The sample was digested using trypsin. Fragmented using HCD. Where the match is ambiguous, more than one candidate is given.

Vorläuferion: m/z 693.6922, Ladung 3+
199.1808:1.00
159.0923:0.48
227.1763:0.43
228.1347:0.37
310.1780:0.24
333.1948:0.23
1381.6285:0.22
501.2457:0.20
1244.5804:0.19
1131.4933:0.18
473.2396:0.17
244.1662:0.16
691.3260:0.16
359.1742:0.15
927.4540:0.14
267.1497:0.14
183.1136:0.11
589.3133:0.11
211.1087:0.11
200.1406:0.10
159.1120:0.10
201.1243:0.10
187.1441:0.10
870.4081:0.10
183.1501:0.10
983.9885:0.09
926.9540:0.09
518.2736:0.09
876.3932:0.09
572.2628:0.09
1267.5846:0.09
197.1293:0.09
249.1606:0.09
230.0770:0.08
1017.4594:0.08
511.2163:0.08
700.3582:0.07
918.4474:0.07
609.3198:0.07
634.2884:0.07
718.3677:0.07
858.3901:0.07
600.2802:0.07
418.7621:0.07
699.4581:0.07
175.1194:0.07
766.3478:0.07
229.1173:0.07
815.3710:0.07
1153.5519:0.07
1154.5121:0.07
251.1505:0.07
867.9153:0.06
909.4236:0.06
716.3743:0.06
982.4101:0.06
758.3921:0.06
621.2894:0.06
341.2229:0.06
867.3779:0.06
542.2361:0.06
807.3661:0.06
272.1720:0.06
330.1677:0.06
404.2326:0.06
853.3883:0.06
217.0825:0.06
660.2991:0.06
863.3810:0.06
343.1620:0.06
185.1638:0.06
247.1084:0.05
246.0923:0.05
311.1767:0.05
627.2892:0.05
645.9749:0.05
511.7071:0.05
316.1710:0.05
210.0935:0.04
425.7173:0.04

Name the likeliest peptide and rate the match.
LLLNMIHLNSDDNIYYK, probability 99%

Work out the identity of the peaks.
310.18 is y2 +YK; 473.24 is y3 +Y; 700.36 is y5 +NI; 1017.46 is y8 +SDD; 1131.49 is y9 +N; 1244.58 is y10 +L; 1381.63 is y11 +H; 691.33 is y11^2; 870.41 is y14^2 +NMI; 926.95 is y15^2 +L; 227.18 is b2 +LL; 918.45 is y15-NH3^2; 199.18 is a2; 343.16 is int. DNI; 359.17 is int. LNM; 927.45 is y15^2 M+1

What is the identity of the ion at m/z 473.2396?
The annotation at m/z 473.2396 is y3, which stands for the last 3 residues (YYK), charge 1+.

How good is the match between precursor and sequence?
Expected m/z 693.6908; deviation +2.0 ppm.

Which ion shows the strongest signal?
It is a2 at m/z 199.1808: the first 2 residues (LL), charge 1+, minus CO.

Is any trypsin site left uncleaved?
No missed cleavages.